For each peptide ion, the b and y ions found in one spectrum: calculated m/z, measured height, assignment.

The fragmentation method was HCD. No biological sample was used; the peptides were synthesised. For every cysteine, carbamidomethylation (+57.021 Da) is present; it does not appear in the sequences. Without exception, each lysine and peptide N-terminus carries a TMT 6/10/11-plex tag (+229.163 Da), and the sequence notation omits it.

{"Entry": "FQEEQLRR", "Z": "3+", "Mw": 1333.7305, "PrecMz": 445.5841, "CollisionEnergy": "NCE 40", "mz": [166.114, 175.119, 222.656, 286.685, 331.220, 351.206, 377.239, 415.728, 444.304, 479.757, 505.297, 572.363, 634.340, 701.405, 763.382, 830.448, 891.441, 958.506], "intensity": [1, 100, 4, 16, 4, 17, 76, 3, 4, 10, 55, 4, 38, 4, 16, 4, 6, 3], "ion": ["y2++", "y1", "y3++", "y4++", "y2", "y5++", "b1", "y6++", "y3", "y7++", "b2", "y4", "b3", "y5", "b4", "y6", "b5", "y7"]}

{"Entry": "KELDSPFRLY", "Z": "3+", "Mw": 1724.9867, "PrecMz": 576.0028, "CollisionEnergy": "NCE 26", "mz": [182.081, 294.218, 295.165, 358.739, 415.281, 472.794, 516.310, 638.371, 695.388, 782.420, 897.446, 1010.531, 1139.573], "intensity": [4, 5, 3, 13, 7, 100, 16, 8, 5, 54, 5, 5, 3], "ion": ["y1", "b1++", "y2", "b2++", "b3++", "b4++", "b5++", "b7++", "y5", "y6", "y7", "y8", "y9"]}

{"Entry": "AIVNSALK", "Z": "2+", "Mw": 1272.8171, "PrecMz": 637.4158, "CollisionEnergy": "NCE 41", "mz": [301.207, 376.276, 414.291, 489.360, 513.360, 560.397, 627.403, 647.429, 714.435, 761.472, 785.472, 860.540, 898.556, 973.624], "intensity": [100, 64, 87, 31, 35, 19, 25, 23, 29, 38, 32, 34, 11, 15], "ion": ["b1", "y1", "b2", "y2", "b3", "y3", "b4", "y4", "b5", "y5", "b6", "y6", "b7", "y7"]}

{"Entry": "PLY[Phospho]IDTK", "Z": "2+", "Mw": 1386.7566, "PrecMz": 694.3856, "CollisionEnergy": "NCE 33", "mz": [376.276, 440.307, 477.323, 592.350, 683.337, 705.434, 796.421, 911.448, 948.464, 1012.495, 1061.548], "intensity": [46, 22, 100, 16, 17, 15, 8, 70, 11, 8, 3], "ion": ["y1", "b2", "y2", "y3", "b3", "y4", "b4", "b5", "y5", "b6", "y6"]}

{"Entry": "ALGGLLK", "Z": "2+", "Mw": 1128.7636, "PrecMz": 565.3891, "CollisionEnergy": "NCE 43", "mz": [301.207, 376.276, 414.291, 415.289, 471.313, 489.360, 528.334, 602.444, 641.418, 659.465, 716.487, 754.502, 829.571], "intensity": [100, 70, 37, 6, 23, 37, 45, 8, 54, 16, 46, 25, 32], "ion": ["b1", "y1", "b2", "y6++", "b3", "y2", "b4", "y3", "b5", "y4", "y5", "b6", "y6"]}

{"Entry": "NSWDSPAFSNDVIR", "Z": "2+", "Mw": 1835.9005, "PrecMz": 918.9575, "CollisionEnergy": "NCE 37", "mz": [175.119, 288.203, 344.213, 387.271, 431.245, 502.298, 616.341, 703.373, 732.351, 819.383, 850.442, 916.436, 921.479, 987.473, 1018.532, 1105.564, 1134.542, 1220.591, 1221.574, 1335.617, 1406.670, 1450.644, 1493.702, 1549.712, 1662.796], "intensity": [62, 10, 46, 70, 39, 15, 5, 10, 100, 37, 7, 3, 6, 22, 26, 70, 7, 11, 10, 1, 6, 9, 7, 2, 5], "ion": ["y1", "y2", "b1", "y3", "b2", "y4", "y5", "y6", "b4", "b5", "y7", "b6", "y8", "b7", "y9", "y10", "b8", "y11", "b9", "b10", "y12", "b11", "y13", "b12", "b13"]}